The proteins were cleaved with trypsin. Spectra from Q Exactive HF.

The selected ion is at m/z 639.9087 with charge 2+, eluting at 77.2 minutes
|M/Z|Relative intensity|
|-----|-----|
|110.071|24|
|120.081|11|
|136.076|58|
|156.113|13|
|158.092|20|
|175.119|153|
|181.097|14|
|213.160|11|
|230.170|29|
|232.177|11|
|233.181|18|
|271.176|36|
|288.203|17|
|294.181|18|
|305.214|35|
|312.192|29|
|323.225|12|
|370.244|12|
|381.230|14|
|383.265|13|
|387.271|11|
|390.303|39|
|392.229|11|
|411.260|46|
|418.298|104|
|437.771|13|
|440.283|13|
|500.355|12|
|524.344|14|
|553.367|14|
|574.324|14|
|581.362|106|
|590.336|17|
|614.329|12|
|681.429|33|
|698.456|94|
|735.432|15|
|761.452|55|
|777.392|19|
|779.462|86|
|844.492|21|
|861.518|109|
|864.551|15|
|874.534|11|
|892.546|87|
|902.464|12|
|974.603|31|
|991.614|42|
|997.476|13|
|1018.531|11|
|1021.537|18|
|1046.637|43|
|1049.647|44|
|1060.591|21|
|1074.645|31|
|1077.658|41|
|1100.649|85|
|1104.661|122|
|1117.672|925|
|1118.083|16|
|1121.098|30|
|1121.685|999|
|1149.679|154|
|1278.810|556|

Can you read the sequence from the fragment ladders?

Charge 2+ and m/z 639.9087 put the neutral mass of the precursor at 1277.803 Da.

From the C-terminus, the y series, with water plus one proton (19.018) as its origin:
y1 175.119: +156.101 = R
y2 288.203: +113.084 = L/I
y3 387.271: +99.068 = V
y4 500.355: +113.084 = L/I
y6 698.456: +198.101 = perhaps P + T (order unknown)
y7 861.518: +163.062 = Y
From the final y ion to the whole peptide (MH+): 417.29 = L/I with the terminal +304.21

b ladder from the N-terminus, baseline proton = 1.007:
b1 418.298: +417.291 = L/I with the terminal +304.21
b2 581.362: +163.064 = Y
b4 779.462: +198.100 = perhaps P + T (order unknown)
b5 892.546: +113.084 = L/I
b6 991.614: +99.068 = V
From the final b ion to the full peptide (MH+, water subtracted): 269.19 = perhaps L/I + R (order unknown)

These singly charged ions give only part of the sequence: [+304.2071]-LY(198.100 Da)LVLR. Mass does not tell L from I, so L stands for either.

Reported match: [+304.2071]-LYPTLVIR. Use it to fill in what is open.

198.100 Da is PT, whose residues add up to 198.100.
The peptide's calculated mass is 1277.803 Da.

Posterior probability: 0.99
Matched peaks: 175.119 is y1; 288.203 is y2; 387.271 is y3; 500.355 is y4; 698.456 is y6; 861.518 is y7; 418.298 is b1; 581.362 is b2; 779.462 is b4; 892.546 is b5; 991.614 is b6; 158.092 is y1-NH3; 271.176 is y2-NH3; 370.244 is y3-NH3; 681.429 is y6-NH3; 844.492 is y7-NH3; 761.452 is b4-H2O; 874.534 is b5-H2O; 390.303 is a1; 553.367 is a2; 864.551 is a5; 1278.810 is p; 294.181 is PTL-H2O internal; 312.192 is PTL internal; 411.260 is PTLV internal; 524.344 is PTLVI internal; 136.076 is imm(Y); 305.214 is tag ion